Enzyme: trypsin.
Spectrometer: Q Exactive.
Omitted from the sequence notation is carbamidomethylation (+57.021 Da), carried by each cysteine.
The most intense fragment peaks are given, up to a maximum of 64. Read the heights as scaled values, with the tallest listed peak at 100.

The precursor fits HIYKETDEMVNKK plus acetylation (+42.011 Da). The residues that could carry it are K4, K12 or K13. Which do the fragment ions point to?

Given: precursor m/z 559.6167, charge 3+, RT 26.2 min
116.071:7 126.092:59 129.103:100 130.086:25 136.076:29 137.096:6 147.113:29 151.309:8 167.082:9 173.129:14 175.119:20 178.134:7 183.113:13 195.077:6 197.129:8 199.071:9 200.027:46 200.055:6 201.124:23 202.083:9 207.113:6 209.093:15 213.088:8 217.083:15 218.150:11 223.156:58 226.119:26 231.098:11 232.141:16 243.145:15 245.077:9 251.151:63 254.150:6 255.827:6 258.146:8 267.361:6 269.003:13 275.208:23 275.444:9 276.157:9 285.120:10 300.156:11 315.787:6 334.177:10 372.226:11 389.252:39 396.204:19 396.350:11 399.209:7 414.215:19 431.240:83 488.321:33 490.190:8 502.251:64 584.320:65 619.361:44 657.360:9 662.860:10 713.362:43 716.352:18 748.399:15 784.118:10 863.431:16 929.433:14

The signal assigned to b4 at 584.320, y5 at 619.361 and b5 at 713.362 is compatible with K4 and not with K12. Judged by b4 at 584.320, y5 at 619.361 and b5 at 713.362, the fit is to K4 and not to K13. Site assignment: K4 (HIYK(+42.01)ETDEMVNKK).

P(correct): 0.90
Interpreted peaks: 147.11 (y1), 275.21 (y2), 389.25 (y3), 488.32 (y4), 619.36 (y5), 748.40 (y6), 863.43 (y7), 251.15 (b2), 414.22 (b3), 584.32 (b4), 713.36 (b5), 929.43 (b7), 129.10 (y1-H2O), 130.09 (y1-NH3), 372.23 (y3-NH3), 396.20 (b3-H2O), 223.16 (a2), 199.07 (internal TD-H2O), 213.09 (internal ET-H2O), 217.08 (internal TD), 231.10 (internal ET), 243.15 (internal NK), 245.08 (internal DE), 300.16 (internal K(+42.01)E), 334.18 (internal YK(+42.01)), 126.09 (imm(K(ac)-NH3)), 136.08 (imm(Y))